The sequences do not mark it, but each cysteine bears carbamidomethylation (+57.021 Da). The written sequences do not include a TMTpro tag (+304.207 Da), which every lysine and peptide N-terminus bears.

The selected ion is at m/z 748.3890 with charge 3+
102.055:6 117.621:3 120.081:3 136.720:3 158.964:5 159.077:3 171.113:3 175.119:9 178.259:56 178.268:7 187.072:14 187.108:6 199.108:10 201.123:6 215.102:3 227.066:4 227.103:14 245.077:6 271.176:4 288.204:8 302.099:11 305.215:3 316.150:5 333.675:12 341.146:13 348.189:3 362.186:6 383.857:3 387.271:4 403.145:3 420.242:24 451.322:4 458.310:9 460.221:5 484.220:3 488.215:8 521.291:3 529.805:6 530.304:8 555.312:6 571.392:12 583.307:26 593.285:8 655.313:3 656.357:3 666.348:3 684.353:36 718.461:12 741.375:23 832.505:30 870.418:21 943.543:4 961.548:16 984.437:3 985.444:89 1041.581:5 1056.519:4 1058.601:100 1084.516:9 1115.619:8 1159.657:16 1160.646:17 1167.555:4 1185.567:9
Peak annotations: y9+ = 1058.60, b6+ = 985.44, b3+ = 684.35, y7+ = 832.51, b2+ = 583.31, b1+ = 420.24, b4+ = 741.38, b5+ = 870.42, y10+ = 1159.66, y8+ = 961.55, int PE = 227.10, int GE = 187.07, int PEN = 341.15, y5+ = 571.39, y6+ = 718.46, int GED = 302.10, int TP = 199.11, y4+ = 458.31, b7+ = 1084.52, y1+ = 175.12, b8+ = 1185.57, int PENF = 488.22, y9++ iso1 = 530.30, y2+ = 288.20, y9++ = 529.81, int ED = 245.08, int VT = 201.12, int DV-CO = 187.11, a2+ = 555.31, imm. E = 102.06, int DVT = 316.15, y9-NH3+ = 1041.58, y3+ = 387.27, y2-NH3+ = 271.18, b8-H2O+ = 1167.56, y8-H2O+ = 943.54, int ED-H2O = 227.07, a7+ = 1056.52, int TGED = 403.15, a3+ = 656.36, y9-NH3++ = 521.29, int AV = 171.11, b3-H2O+ = 666.35, intact tag = 305.22, imm. F = 120.08, int TG = 159.08, int DV = 215.10
Peptide candidates:
- DYTGEDVTPENFLAVLR (99%)
Formula: C94[13C]7H156N22[15N]2O33; Calculated monoisotopic mass: 2242.1442 Da; Bonds covered: 16 of 16; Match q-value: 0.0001; Organism: Mus musculus; Observed mass: 2242.145 Da

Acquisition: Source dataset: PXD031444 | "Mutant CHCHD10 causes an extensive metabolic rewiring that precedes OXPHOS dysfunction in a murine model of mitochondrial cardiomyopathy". The sample analysed here came from Mus musculus. Recorded for this sample: material: heart. Digested with trypsin. Acquisition: HCD on Orbitrap Fusion Lumos.